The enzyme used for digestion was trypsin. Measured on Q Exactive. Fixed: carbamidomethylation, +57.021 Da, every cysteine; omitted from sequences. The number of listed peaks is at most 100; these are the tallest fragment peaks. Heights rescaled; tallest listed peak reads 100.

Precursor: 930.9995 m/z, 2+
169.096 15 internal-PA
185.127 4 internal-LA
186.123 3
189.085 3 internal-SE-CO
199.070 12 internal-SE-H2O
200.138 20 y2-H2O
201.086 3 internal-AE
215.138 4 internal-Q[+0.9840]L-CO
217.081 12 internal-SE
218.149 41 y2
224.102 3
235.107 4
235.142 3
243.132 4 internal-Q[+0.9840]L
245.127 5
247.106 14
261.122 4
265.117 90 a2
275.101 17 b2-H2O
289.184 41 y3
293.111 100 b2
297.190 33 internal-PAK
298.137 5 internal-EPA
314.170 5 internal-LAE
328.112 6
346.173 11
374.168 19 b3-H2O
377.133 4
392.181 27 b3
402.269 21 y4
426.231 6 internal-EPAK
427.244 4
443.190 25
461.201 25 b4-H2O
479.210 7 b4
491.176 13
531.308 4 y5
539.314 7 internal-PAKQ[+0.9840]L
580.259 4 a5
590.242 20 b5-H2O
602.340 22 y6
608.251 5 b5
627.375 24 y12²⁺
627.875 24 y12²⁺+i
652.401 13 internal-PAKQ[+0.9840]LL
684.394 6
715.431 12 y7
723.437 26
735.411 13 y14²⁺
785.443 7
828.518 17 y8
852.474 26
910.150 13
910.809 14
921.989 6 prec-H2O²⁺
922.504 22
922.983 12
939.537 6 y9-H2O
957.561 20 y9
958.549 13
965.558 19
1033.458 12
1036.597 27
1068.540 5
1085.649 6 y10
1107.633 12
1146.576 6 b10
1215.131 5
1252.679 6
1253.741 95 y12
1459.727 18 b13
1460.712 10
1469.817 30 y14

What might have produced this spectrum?
1. EYVSEPAKQ[+0.9840]LLAELAAK (prob. 0.99)

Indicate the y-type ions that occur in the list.
y2, y3, y4, y5, y6, y7, y8, y9, y10, y12 and y14.

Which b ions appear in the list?
b2, b3, b4, b5, b10 and b13.

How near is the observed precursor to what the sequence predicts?
Theory gives m/z 931.0013; the error is then -1.9 ppm.

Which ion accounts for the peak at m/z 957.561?
The peak at m/z 957.561 is assigned to y9, which represents the last 9 residues (QLLAELAAK), charge 1+.